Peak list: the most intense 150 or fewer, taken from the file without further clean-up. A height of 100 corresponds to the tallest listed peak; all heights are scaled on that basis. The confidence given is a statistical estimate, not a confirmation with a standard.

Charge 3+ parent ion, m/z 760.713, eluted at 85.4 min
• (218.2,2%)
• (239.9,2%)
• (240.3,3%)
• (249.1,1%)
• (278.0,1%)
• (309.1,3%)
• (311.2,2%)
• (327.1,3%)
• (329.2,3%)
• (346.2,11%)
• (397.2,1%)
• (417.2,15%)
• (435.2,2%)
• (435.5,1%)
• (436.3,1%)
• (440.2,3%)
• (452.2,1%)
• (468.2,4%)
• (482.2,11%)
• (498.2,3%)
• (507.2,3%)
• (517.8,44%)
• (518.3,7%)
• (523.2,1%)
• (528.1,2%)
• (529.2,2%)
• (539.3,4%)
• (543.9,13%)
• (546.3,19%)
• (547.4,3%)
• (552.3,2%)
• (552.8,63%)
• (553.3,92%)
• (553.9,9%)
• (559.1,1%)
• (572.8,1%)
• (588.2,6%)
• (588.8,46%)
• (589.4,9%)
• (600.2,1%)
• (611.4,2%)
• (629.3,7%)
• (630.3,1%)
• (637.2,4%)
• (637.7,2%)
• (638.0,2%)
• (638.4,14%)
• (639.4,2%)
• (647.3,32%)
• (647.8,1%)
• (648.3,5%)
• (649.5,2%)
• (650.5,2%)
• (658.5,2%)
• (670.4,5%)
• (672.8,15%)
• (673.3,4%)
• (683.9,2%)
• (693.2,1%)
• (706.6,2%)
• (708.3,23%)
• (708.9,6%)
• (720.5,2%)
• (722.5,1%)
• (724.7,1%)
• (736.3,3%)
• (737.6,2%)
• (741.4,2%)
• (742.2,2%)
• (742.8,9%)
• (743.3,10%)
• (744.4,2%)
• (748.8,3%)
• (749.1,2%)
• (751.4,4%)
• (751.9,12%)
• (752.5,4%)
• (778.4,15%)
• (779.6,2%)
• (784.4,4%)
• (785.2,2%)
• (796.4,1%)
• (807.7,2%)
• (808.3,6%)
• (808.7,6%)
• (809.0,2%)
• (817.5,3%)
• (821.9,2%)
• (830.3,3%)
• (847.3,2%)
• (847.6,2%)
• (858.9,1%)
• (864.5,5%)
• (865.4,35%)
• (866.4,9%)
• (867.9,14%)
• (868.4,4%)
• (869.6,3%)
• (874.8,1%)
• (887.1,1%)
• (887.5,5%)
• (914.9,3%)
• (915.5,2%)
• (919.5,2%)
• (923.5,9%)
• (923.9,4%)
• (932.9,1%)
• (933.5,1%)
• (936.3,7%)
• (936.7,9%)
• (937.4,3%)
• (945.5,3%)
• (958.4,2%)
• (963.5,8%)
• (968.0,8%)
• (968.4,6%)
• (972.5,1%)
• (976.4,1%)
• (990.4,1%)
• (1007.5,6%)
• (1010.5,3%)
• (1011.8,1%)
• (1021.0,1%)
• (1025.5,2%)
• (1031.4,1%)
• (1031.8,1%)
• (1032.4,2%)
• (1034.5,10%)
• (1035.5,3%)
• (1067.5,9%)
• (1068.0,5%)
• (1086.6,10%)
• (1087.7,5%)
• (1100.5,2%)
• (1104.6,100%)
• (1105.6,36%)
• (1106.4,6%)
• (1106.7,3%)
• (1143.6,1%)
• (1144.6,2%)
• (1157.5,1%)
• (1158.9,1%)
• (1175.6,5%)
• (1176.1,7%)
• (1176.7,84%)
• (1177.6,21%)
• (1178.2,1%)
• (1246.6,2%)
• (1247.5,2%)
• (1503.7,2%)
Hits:
  APAPVAMPEVAAAPAASMTEAQAK [0.99]
Mods: none; Monoisotopic mass: 2279.1290 Da; Explained intensity: 65%; Bonds covered: 17 of 23; Protein match: Uncharacterized protein (AB1Y20_006773, A0AB34IZA0); Precursor neutral mass: 2279.117 Da; Stretches of unproven order: A1-A3, P4-A6, P8-E9, Q22-A23
Assigned peaks:
| m/z | ion |
|---|---|
| 1104.6 | y_11 |
| 553.3 | b_12^2 |
| 1176.7 | b_13 |
| 552.8 | y_11^2 |
| 517.8 | b_11^2 |
| 865.4 | y_8 |
| 647.3 | y_6 |
| 708.3 | b_16^2 |
| 1177.6 | b_13 M+1 |
| 546.3 | y_5 |
| 672.8 | b_15^2 |
| 778.4 | y_7 |
| 417.2 | y_4 |
| 867.9 | b_19^2 |
| 638.4 | b_7 |
| 751.9 | b_17^2 |
| 482.2 | b_10^2 |
| 346.2 | y_3 |
| 1086.6 | y_11-H2O |
| 1034.5 | b_11 |
| 936.7 | y_9 |
| 1067.5 | b_23^2 |
| 742.8 | b_17-H2O^2 |
| 866.4 | y_8 M+1 |
| 963.5 | b_10 |
| 968.0 | b_21^2 |
| 1007.5 | y_10 |
| 1087.7 | y_11-H2O M+1 |
| 864.5 | b_9 |
| 1175.6 | y_12 |
| 887.5 | y_18^2 |
| 547.4 | y_5 M+1 |
| 945.5 | b_10-H2O |
| 507.2 | b_6 |
| 329.2 | y_3-NH3 |
| 240.3 | b_3 |
| 817.5 | b_18^2 |
| 1035.5 | b_11 M+1 |
| 919.5 | y_9-NH3 |
| 639.4 | b_7 M+1 |
| 779.6 | y_7 M+1 |

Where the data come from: Taxon: Prymnesium parvum. The sample: strain: 12B1; material: lyophilized cell pellet; extract: tryptic peptides (urea/SDS lysate). The enzyme used for digestion was trypsin. Instrument = Orbitrap Fusion; fragmentation = CID. Fragment masses are of low resolution, good to about 0.5 m/z.